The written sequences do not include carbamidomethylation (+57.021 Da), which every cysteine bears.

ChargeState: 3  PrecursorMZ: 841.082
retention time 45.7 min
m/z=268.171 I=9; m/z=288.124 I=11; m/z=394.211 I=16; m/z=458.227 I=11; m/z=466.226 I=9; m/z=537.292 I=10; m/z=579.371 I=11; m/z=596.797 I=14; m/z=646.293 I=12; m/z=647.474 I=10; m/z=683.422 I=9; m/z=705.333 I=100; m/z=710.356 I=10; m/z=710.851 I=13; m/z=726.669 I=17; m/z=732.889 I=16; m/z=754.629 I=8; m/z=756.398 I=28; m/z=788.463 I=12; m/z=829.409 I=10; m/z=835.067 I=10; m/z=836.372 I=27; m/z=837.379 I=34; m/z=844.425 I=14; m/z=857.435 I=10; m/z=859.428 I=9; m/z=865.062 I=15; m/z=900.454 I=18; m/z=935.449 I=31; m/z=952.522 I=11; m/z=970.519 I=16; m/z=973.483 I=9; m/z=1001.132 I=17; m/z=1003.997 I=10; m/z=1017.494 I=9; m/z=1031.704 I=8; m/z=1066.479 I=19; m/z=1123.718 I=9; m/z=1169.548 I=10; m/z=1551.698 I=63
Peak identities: 288.124 -> b3, 458.227 -> b5, 705.333 -> y6, 756.398 -> b8, 835.067 -> prec-H2O+++, 836.372 -> y7, 857.435 -> b9, 935.449 -> y8, 952.522 -> b10-H2O, 970.519 -> b10, 1003.997 -> y18++, 1066.479 -> y9, 1551.698 -> y14
Top candidate: TADVAGQITLPEGTTMVMPGDNFR
Match confidence: very likely, 90%
PTMs: none
Molecular formula: C107H173N29O37S2
Monoisotopic mass: 2520.1989 Da
Explained intensity: 51%
Bonds covered: 10 of 23
Observed mass: 2520.224 Da

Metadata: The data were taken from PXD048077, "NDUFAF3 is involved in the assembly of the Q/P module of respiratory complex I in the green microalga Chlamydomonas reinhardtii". Sample species: Chlamydomonas reinhardtii. Enzyme: trypsin. The instrument in this experiment was Q Exactive.